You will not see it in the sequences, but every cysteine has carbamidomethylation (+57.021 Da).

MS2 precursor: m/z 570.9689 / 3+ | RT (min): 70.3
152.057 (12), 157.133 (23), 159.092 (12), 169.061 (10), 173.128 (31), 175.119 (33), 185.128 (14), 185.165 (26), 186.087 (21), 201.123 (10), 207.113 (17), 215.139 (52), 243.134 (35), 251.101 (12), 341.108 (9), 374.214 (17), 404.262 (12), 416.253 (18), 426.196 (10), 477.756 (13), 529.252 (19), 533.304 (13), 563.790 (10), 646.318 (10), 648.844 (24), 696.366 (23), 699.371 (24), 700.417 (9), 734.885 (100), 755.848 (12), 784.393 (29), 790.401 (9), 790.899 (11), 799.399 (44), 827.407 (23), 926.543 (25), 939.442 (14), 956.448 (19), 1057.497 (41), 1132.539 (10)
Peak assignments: 159.09 is W immonium; 175.12 is y1; 215.14 is a2; 243.13 is b2; 374.21 is y3; 426.20 is internal PEAQ; 563.79 is y9 2+; 648.84 is y11 2+; 699.37 is y12 2+; 734.89 is y13 2+; 784.39 is y7; 790.40 is y14-H2O 2+; 790.90 is y14-NH3 2+
Candidate peptides:
* IEATGLWRPSPEAQR (prob. 65%)
* IEATGLWRPTPDAQR (prob. 35%)
Looks chimeric with: LAQGDGITEMYEKTR/3 at m/z 571.28, with 185.13 is b2; 404.26 is y3; 533.30 is y4; 696.37 is y5; 827.41 is y6; 956.45 is y7; 1057.50 is y8

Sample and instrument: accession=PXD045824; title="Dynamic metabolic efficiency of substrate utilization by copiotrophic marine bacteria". Organisms in this study: Alteromonas macleodii and Ruegeria pomeroyi DSS-3. Recorded for this sample: strain: DSS-3; material: cells; medium: glucose + acetate. Proteins were proteolysed with trypsin. MS instrument: Orbitrap Fusion.